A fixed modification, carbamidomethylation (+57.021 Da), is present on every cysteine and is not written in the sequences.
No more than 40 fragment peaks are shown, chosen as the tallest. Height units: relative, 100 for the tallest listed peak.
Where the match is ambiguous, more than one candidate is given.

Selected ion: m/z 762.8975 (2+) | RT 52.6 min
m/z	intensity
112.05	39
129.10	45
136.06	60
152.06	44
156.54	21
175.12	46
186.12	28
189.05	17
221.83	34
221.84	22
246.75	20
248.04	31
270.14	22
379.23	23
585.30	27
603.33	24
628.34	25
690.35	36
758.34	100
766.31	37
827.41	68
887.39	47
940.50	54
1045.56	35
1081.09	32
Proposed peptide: AAQSNLIHSNKADR
Reliability: fairly confident
Other contenders: -
Molecular formula: C62H105N23O22 | Error: -0.0 ppm | Share of listed intensity explained: 27% | Backbone bonds with an ion: 5 of 13 | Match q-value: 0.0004 | Protein match: Small ribosomal subunit protein bS20 (rpsT, Q99TR3) | Observed mass: 1523.780 Da
Annotation: y1 at 175.12, b6 at 585.30, y5 at 603.33, y6 at 690.35, y7 at 827.41, y8 at 940.50

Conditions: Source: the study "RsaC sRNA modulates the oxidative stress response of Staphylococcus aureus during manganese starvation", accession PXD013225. The sample under study is from Staphylococcus aureus. The sample: material: cytoplasmic proteins; method: label-free nanoLC-MS/MS. For digestion, trypsin was used.